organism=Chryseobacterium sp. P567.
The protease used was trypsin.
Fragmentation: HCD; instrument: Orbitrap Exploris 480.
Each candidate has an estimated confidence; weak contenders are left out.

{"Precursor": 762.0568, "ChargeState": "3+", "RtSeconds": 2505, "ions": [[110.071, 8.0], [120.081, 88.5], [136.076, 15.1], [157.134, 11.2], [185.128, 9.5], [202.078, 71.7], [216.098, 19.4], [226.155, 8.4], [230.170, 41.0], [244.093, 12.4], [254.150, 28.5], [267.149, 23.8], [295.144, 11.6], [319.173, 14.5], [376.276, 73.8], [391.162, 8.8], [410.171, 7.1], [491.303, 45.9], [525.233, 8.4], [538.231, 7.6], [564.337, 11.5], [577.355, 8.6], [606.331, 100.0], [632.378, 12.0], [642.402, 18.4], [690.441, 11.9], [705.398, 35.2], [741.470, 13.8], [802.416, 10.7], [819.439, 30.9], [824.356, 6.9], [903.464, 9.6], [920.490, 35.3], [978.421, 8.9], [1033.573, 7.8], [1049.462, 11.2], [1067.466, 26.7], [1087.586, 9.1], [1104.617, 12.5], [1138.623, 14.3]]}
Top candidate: FFDQLEDTAIAITNVDDK[TMT6plex] (prob. 0.99)
Modified residues: a TMT 6/10/11-plex tag on K18
Formula: C99[13C]4H159N22[15N]O35
Calculated mass: 2283.1473 Da
Precursor mass error: +0.5 ppm
Backbone bonds with an ion: 12 of 17
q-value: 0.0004
Protein: UDP-N-acetylmuramoyl-L-alanyl-D-glutamate--2,6-diaminopimelate ligase (murE, A0A411DSB2)
Position in protein: 223-240
Observed mass: 2283.149 Da
Order not fixed by the main ion series: L5-A9
Fragment annotation:
- F immonium, 120.081
- int AI-28, 157.134
- int AI, 185.128
- int TN, 216.098
- cleaved tag, 230.170
- int DQ, 244.093
- a2, 267.149
- b2, 295.144
- y1, 376.276
- int FDQ, 391.162
- b3, 410.171
- y2, 491.303
- b4, 538.231
- y3, 606.331
- y4, 705.398
- y5-17, 802.416
- y5, 819.439
- y6-17, 903.464
- y6, 920.490
- b8-18, 978.421
- y7, 1033.573
- b9-18, 1049.462
- b9, 1067.466
- y8-17, 1087.586
- y8, 1104.617